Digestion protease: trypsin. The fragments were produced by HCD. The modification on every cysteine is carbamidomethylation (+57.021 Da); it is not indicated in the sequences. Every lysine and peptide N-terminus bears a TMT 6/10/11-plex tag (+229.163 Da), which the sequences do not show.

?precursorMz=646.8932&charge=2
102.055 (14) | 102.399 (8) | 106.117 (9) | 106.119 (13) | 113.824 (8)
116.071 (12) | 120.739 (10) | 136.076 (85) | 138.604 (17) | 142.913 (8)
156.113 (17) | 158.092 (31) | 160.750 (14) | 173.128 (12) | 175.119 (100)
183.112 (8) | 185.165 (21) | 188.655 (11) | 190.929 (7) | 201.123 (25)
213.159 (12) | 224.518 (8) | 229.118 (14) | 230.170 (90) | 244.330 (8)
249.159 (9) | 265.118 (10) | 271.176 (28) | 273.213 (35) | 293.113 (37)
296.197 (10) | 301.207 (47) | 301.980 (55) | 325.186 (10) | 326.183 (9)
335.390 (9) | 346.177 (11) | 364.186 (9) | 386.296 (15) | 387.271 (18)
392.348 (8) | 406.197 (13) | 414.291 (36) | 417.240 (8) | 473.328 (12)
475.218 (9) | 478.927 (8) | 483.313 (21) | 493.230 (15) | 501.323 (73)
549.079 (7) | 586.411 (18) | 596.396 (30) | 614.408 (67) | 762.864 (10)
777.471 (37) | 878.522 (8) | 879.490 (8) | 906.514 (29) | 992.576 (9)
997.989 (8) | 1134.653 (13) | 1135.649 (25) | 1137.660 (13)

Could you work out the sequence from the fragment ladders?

Precursor m/z 646.8932 at 2+ works out to 1291.772 Da neutral mass.

In the y series, reading runs from the C-terminus and begins at water plus a proton (19.018):
y1 175.119: +156.101 = R
y3 387.271: +212.152 = a gap that fits L/I + V (order open)
y? 879.490: +492.219 = an unassigned stretch
y? 992.576: +113.086 = L/I
Step from the last y ion to MH+: 300.20 = A with the terminal +229.16

b ladder (N-terminus first), start = proton (1.007):
b1 301.207: +300.200 = A with the terminal +229.16
b2 414.291: +113.084 = L/I
b3 501.323: +87.032 = S
b4 614.408: +113.085 = L/I
b5 777.471: +163.063 = Y
b6 906.514: +129.043 = E
Remaining mass between the last b ion and MH+ - H2O: 368.25 = an unassigned stretch

Partial sequence: ALSLYE[gap 212.152]R. I and L are not distinguished.

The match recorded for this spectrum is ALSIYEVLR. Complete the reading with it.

VL weighs 212.152, for the gap of 212.152.
The peptide's calculated mass is 1291.770 Da.

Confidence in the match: firm
Peaks accounted for:
- 102.06: Imm-E
- 136.08: Imm-Y
- 158.09: y1-NH3
- 173.13: int(LS-CO)
- 175.12: y1
- 183.11: int(LS-H2O)
- 185.17: int(VL-CO)
- 201.12: int(LS)
- 213.16: int(VL)
- 229.12: int(EV)
- 230.17: cleaved tag
- 265.12: int(YE-CO)
- 271.18: y2-NH3
- 273.21: a1
- 293.11: int(YE)
- 301.21: b1
- 346.18: int(SIY-H2O)
- 364.19: int(SIY)
- 386.30: a2
- 387.27: y3
- 406.20: int(IYE)
- 414.29: b2
- 473.33: a3
- 483.31: b3-H2O
- 493.23: int(SIYE)
- 501.32: b3
- 586.41: a4
- 596.40: b4-H2O
- 614.41: b4
- 777.47: b5
- 878.52: a6
- 879.49: y7
- 906.51: b6
- 992.58: y8